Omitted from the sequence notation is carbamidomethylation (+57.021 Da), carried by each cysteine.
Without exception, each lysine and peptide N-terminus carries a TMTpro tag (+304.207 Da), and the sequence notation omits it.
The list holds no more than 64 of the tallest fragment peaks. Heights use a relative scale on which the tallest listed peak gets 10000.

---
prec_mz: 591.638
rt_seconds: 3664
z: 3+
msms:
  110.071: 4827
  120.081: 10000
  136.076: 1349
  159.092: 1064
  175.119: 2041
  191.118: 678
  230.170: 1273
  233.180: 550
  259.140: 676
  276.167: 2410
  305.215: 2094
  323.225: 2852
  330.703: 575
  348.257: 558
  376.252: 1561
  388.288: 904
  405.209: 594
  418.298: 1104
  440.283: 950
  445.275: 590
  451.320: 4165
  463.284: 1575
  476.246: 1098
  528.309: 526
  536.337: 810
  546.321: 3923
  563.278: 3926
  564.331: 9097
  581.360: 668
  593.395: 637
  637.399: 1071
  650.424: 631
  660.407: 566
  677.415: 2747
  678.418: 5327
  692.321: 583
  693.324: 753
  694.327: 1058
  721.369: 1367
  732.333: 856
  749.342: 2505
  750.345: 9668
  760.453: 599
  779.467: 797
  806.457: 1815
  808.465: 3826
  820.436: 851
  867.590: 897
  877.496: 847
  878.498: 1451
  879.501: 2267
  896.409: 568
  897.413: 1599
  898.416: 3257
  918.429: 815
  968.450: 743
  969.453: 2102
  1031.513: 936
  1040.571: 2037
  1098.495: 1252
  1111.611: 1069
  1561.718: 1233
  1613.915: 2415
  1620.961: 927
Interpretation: ASTLEAFGESAETR (0.99)
Theoretical neutral mass: 1771.8913 Da
Share of listed intensity explained: 41%
Peaks accounted for: 175.119 y1 | 276.167 y2 | 405.209 y3 | 476.246 y4 | 563.278 y5 | 692.321 y6 | 749.342 y7 | 896.409 y8 | 376.252 b1 | 463.284 b2 | 564.331 b3 | 677.415 b4 | 806.457 b5 | 877.496 b6 | 259.140 y2-NH3 | 445.275 b2-H2O | 546.321 b3-H2O | 348.257 a1 | 536.337 a3 | 120.081 immonium F | 305.215 tag ion

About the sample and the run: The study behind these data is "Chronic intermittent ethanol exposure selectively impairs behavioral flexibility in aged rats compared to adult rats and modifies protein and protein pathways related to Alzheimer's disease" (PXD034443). The sample derives from Rattus norvegicus. Sample details: material: hippocampus; time: young adult (8 weeks old at start); tmt mix: ethanol gavage and water gavage rats; fraction: 17. Protease for the digest: trypsin. What were the spectra measured on? Q Exactive HF.